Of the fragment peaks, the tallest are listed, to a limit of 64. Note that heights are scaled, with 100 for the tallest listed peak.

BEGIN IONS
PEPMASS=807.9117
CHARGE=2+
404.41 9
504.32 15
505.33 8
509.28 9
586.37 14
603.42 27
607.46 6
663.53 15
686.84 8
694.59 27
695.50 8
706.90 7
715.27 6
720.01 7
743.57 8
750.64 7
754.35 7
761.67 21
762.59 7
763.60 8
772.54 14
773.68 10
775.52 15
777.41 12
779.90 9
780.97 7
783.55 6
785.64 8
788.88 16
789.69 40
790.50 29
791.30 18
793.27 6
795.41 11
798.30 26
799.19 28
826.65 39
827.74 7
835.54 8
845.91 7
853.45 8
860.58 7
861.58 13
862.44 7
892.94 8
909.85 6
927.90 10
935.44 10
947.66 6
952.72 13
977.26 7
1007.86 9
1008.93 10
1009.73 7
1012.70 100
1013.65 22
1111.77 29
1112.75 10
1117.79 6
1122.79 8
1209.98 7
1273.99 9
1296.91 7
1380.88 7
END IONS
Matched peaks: 404.41 is y4, 663.53 is y7, 826.65 is y8, 1012.70 is y9, 1111.77 is y10, 504.32 is b4, 603.42 is b5, 789.69 is b6, 952.72 is b7, 586.37 is b5-NH3, 772.54 is b6-NH3, 761.67 is a6, 1296.91 is a11, 799.19 is precursor-H2O^2, 827.74 is y8 iso1, 1013.65 is y9 iso1, 1112.75 is y10 iso1
Likeliest peptide: FENLVWYGTTISGK [99%]
PTMs: none | Calculated mass: 1613.8090 Da | Precursor mass error: -0.1 ppm | Bonds covered: 5 of 13 | Measured neutral mass: 1613.809 Da

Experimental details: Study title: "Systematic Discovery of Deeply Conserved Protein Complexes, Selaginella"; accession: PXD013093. organism=Selaginella moellendorffii. Experimental condition: run type: fraction series; material: green tissue; extract: native protein extract, size exclusion chromatography; fraction: SEC fraction 33. Enzymatic digestion was performed using trypsin. MS used: Orbitrap Fusion Lumos. Fragments were measured at unit resolution, so match them within 0.5 m/z.